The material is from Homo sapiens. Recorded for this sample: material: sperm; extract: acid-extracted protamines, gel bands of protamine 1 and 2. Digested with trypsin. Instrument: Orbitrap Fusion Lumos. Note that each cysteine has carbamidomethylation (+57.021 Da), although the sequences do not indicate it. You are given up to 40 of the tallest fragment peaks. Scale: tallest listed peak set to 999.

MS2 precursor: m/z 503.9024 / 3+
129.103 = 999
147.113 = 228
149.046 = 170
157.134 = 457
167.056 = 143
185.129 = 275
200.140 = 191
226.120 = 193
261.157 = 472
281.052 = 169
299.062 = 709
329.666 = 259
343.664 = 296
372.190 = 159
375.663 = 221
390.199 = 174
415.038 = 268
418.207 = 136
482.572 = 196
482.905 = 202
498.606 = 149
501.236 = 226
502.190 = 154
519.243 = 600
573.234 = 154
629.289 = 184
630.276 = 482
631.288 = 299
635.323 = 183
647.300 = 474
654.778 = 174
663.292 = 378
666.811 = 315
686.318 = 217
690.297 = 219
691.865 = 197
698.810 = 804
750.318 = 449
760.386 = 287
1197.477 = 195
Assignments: none made
Match: unassigned